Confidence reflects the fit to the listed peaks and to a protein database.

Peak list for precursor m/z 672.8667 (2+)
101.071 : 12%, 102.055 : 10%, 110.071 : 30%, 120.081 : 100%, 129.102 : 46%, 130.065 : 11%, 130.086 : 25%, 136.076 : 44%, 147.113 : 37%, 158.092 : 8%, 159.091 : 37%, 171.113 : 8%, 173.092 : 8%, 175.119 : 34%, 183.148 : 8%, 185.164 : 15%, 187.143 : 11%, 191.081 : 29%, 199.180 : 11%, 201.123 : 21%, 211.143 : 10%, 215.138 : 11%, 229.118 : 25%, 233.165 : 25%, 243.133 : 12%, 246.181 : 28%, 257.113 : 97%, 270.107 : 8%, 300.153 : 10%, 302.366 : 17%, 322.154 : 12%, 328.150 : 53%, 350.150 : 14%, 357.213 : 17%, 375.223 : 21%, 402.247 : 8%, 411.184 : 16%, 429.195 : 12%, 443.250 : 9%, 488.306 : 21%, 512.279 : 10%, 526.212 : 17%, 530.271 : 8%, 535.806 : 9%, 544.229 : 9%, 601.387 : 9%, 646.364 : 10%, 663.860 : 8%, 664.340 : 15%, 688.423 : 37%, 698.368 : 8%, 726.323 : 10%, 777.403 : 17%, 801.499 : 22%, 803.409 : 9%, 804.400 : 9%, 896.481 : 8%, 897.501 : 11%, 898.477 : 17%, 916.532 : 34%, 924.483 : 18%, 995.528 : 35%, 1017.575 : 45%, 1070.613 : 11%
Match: (fo)-DLATDLSLIEVK
Posterior probability: 0.90
PTMs: formylation on the N-terminus | Precursor error: +0.3 ppm | Share of listed intensity explained: 52% | Bonds covered: 10 of 11 | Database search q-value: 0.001 | Order not shown by the fragments: D1-L2
Peak labels: y1 147.113 | y2 246.181 | y3 375.223 | y4 488.306 | y5 601.387 | y6 688.423 | y7 801.499 | y8 916.532 | y9 1017.575 | b2 257.113 | b3 328.150 | b4 429.195 | y1-H2O 129.102 | y1-NH3 130.086 | y3-H2O 357.213 | y10-H2O 1070.613 | y10-H2O^2 535.806 | b4-H2O 411.184 | b5-H2O 526.212 | b7-H2O 726.323 | a2 229.118 | a3 300.153 | parent-H2O^2 663.860 | internal-AT 173.092 | internal-LS 201.123 | internal-IE-CO 215.138 | internal-IE 243.133 | internal-SLIE 443.250 | imm E 102.055

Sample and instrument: Species listed for the study: Mus musculus and Rattus norvegicus. Proteolysis: trypsin. Tandem mass spectra were obtained by HCD.